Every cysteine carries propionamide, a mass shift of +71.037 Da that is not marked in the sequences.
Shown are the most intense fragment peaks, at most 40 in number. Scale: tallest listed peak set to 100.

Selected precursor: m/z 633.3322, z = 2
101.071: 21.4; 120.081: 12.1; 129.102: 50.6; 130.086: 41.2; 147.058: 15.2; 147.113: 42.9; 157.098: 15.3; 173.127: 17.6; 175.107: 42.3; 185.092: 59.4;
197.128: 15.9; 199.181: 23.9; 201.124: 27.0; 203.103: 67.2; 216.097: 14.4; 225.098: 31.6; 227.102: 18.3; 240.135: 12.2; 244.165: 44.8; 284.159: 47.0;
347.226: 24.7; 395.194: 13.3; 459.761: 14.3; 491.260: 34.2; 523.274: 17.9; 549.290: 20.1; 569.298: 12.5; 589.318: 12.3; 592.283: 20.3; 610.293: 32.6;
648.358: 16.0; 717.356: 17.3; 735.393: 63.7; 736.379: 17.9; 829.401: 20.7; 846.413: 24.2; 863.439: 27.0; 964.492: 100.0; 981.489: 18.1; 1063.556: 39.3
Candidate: TTVTQSVSDSLK
Confidence: 99%
Theoretical neutral mass: 1264.6511 Da; Error: -1.0 ppm; Bonds covered: 8 of 11; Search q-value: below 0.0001; Order not shown by the fragments: S8-D9, S10-L11
What each peak is:
101.071: 21.4 [imm. Q]; 120.081: 12.1 [unknown]; 129.102: 50.6 [y1-H2O]; 130.086: 41.2 [y1-NH3]; 147.058: 15.2 [unknown]; 147.113: 42.9 [y1]; 157.098: 15.3 [unknown]; 173.127: 17.6 [int(TV-CO)]; 175.107: 42.3 [a2]; 185.092: 59.4 [b2-H2O];
197.128: 15.9 [unknown]; 199.181: 23.9 [unknown]; 201.124: 27.0 [int(TV)]; 203.103: 67.2 [b2]; 216.097: 14.4 [int(QS)]; 225.098: 31.6 [unknown]; 227.102: 18.3 [unknown]; 240.135: 12.2 [unknown]; 244.165: 44.8 [unknown]; 284.159: 47.0 [b3-H2O];
347.226: 24.7 [y3]; 395.194: 13.3 [unknown]; 459.761: 14.3 [unknown]; 491.260: 34.2 [unknown]; 523.274: 17.9 [y10-H2O^2+]; 549.290: 20.1 [y5]; 569.298: 12.5 [unknown]; 589.318: 12.3 [unknown]; 592.283: 20.3 [unknown]; 610.293: 32.6 [unknown];
648.358: 16.0 [y6]; 717.356: 17.3 [unknown]; 735.393: 63.7 [y7]; 736.379: 17.9 [unknown]; 829.401: 20.7 [unknown]; 846.413: 24.2 [y8-NH3]; 863.439: 27.0 [y8]; 964.492: 100.0 [y9]; 981.489: 18.1 [unknown]; 1063.556: 39.3 [y10]

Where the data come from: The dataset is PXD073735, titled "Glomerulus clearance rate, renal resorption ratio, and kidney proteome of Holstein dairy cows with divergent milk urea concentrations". Species: Bos taurus. The sample: strain: German Holstein; material: kidney cortex and medulla; medium: total mixed ration, 15% crude protein. Digestion was done with trypsin. Mass spectrometer used: Q Exactive HF.